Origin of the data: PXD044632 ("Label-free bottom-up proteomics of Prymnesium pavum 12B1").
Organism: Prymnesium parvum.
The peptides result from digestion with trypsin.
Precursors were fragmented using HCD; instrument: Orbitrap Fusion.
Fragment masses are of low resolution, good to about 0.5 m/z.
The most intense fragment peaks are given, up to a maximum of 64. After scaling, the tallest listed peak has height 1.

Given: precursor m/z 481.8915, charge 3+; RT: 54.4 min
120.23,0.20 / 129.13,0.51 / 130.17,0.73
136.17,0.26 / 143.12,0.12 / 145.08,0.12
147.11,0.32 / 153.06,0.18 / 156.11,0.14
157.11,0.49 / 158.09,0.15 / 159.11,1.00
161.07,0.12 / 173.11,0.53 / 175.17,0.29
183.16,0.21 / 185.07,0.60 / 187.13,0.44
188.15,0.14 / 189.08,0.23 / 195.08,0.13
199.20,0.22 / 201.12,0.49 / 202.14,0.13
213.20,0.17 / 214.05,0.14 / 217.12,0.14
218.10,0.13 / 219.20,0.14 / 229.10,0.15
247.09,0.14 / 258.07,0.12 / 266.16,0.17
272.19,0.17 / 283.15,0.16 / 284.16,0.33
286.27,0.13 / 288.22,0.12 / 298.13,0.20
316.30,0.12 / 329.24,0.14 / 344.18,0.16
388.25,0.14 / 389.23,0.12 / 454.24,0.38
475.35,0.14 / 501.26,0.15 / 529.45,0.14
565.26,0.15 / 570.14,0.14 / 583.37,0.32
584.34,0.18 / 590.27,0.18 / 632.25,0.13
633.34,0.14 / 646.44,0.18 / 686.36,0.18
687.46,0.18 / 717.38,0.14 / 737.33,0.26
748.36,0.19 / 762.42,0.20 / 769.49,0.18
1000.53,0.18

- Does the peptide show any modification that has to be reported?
  Negative.

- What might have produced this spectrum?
  #1 SPMGAGSSWEGLHK (99%)

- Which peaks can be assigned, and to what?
  147.11: y1; 284.16: y2; 199.20: y3++; 454.24: y4; 583.37: y5; 769.49: y6; 1000.53: y9; 185.07: b2; 187.13: b4++; 129.13: y1-H2O; 266.16: y2-H2O; 298.13: b3-H2O; 329.24: b8-H2O++; 157.11: a2; 288.22: a3; 565.26: y5-H2O or y11++; 159.11: imm W

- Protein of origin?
  LOV domain-containing protein (AB1Y20_009768, A0AB34K2J2), residues 1774 to 1787.